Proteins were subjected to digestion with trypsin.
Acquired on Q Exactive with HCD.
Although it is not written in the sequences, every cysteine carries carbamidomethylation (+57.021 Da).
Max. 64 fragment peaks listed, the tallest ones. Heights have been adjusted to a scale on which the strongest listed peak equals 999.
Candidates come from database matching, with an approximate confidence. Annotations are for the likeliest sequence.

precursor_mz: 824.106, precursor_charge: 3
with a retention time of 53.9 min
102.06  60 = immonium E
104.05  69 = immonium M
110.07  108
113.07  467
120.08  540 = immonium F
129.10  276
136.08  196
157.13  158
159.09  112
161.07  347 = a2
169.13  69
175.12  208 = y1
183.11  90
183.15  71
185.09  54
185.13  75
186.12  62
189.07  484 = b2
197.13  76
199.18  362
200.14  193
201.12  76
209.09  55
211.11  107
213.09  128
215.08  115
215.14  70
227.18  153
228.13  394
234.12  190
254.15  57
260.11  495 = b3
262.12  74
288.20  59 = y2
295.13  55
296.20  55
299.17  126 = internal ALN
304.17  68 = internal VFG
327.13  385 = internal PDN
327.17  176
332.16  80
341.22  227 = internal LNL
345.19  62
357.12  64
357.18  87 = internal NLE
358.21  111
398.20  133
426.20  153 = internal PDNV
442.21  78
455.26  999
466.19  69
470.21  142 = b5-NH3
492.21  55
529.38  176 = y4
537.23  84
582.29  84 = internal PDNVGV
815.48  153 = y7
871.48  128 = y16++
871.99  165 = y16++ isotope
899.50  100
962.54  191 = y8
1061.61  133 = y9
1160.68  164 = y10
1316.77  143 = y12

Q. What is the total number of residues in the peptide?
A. 23 residues.

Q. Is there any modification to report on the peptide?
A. No, nothing to report.

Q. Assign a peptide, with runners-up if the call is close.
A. GMALNLEPDNVGVVVFGNDKLIR
Conf.: 0.99

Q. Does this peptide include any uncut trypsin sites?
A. Yes, 1: after K20.

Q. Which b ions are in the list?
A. b2 and b3.

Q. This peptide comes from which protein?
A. AAA domain-containing protein (A0A1I8GVT8), residues 1610 to 1632 (shared; other genes: 6).